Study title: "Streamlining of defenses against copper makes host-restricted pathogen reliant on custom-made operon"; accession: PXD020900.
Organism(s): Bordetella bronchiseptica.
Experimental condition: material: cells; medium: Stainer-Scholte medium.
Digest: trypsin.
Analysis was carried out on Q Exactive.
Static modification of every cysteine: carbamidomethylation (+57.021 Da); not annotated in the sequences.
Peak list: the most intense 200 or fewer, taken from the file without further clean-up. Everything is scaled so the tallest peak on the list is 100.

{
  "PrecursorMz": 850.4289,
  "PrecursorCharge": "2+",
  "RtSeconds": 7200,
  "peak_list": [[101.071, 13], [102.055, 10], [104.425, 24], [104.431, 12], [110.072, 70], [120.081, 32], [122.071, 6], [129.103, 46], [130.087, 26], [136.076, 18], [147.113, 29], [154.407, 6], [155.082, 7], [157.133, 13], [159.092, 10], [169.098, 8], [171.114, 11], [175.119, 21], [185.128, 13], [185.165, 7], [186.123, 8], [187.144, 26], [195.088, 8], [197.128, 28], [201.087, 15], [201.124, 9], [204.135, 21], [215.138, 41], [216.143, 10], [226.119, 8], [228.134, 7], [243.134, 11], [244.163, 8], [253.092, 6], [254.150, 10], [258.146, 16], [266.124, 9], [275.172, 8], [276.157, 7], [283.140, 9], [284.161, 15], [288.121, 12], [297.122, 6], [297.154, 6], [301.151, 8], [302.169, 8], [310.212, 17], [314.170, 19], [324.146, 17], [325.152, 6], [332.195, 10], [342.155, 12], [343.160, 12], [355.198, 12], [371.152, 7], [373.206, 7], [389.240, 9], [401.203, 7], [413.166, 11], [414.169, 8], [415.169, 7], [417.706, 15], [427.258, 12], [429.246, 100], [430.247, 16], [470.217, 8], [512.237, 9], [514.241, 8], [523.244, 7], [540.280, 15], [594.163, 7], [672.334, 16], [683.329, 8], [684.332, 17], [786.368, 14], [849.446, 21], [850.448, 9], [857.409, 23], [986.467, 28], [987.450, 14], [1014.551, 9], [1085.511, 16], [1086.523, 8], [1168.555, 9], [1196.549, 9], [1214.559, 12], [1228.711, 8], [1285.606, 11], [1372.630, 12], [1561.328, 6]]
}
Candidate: ITLSAEVEANDQPGAGK
Match probability: 0.99
Could also be: n/a
Calculated mass: 1698.8424 Da
Mass error: +0.5 ppm
Share of listed intensity explained: 50%
Cleavages seen: 14 of 16
Source protein: PF04402 family protein (L490_4037, A0ABR4RIP7)
Neutral mass: 1698.843 Da
Order not fixed by the main ion series: I1-T2, D11-Q12
Assigned peaks:
101.071,immonium Q
102.055,immonium E
129.103,y1-18
130.087,y1-17
147.113,y1
186.123,y2-18
187.144,a2
197.128,b2-18
204.135,y2
215.138,b2
216.143,b2+i
226.119,internal PGA
258.146,y3-17
275.172,y3
283.140,internal QPG
284.161,internal TLS-18
288.121,internal SAE
302.169,internal TLS
310.212,b3-18
332.195,y4
373.206,internal TLSA
401.203,internal LSAE
429.246,y5
430.247,y5+i
540.280,y6-17
672.334,y7
786.368,y8
857.409,y9
986.467,y10
1085.511,y11
1086.523,y11+i
1196.549,y12-18
1214.559,y12
1285.606,y13
1372.630,y14